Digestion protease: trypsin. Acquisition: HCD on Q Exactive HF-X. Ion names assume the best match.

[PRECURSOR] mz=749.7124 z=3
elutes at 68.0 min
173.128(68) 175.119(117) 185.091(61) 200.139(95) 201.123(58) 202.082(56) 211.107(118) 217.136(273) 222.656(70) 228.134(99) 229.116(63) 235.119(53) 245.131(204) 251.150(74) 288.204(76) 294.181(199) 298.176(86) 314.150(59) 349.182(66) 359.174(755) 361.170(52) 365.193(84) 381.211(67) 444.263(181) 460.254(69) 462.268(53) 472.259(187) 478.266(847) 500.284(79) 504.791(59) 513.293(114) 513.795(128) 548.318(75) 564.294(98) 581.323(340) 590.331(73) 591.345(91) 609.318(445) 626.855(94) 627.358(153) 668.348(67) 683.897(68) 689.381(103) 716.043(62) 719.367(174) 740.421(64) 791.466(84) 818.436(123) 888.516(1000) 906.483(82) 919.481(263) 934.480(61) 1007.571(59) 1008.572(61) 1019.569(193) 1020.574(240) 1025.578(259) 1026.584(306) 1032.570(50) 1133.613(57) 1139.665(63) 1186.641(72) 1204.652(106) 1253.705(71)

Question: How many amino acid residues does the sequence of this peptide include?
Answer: Residues: 22.

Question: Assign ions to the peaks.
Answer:
- y1 +R, 175.12
- y3 +SS, 349.18
- y4 +L, 462.27
- y5 +Q, 590.33
- y6 +E, 719.37
- y7 +V, 818.44
- y8 +T, 919.48
- y9 +L, 1032.57
- y10 +T, 1133.61
- y11 +A, 1204.65
- b2 +NS, 202.08
- y11-H2O, 1186.64

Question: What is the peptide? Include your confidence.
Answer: NSPNSGQSSALATLTVEQLSSR
Estimated confidence: 99%
Likely interfering peptide: MLNIHPSLLPSFK (2+, m/z 748.92): b2 245.13, y2 294.18, b3 359.17, y3 381.21, b4 472.26, y4 478.27, y5 591.35, b5 609.32, y7 791.47, y8 888.52, b8 906.48, b9 1019.57, y9 1025.58